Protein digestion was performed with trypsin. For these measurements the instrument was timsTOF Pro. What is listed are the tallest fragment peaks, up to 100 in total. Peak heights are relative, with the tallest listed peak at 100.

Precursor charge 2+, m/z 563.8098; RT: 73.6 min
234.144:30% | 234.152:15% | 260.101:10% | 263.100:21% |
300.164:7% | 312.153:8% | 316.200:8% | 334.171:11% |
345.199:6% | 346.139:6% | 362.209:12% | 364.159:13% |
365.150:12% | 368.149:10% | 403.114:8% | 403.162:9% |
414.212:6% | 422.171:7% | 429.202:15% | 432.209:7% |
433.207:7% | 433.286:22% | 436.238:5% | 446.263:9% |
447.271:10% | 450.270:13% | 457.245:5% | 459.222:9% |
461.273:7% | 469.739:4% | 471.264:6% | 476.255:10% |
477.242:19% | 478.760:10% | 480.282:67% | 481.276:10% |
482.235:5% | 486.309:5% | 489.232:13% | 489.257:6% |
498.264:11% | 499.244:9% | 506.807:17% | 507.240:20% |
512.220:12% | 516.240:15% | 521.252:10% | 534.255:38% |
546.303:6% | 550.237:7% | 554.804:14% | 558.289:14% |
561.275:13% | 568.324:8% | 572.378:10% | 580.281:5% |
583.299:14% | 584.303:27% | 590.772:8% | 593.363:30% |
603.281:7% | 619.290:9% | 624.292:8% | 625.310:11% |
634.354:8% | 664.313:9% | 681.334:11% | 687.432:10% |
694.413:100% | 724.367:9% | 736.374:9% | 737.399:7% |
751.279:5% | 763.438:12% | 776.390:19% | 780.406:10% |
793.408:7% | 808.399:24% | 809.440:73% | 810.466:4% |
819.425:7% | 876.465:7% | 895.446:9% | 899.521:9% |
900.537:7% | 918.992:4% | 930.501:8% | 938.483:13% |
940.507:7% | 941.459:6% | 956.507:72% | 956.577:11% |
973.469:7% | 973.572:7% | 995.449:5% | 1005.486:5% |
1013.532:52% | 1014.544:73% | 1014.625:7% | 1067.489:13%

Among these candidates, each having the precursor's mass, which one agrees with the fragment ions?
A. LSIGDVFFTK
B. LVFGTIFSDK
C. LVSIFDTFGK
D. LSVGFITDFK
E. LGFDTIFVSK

Candidate E: LGFDTIFVSK. Matches (b and y ions) = 1 for A, 1 for B, 2 for C, 2 for D and 10 for E.

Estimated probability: 99%
Ion assignments: 234.144: y2, 362.209: int TIF, 433.207: b4, 461.273: int TIFV, 478.760: y8++, 480.282: y4, 498.264: y9-H2O++, 516.240: b5-H2O, 534.255: b5, 554.804: p-H2O++, 593.363: y5, 694.413: y6, 776.390: b7-H2O, 809.440: y7, 956.507: y8, 1013.532: y9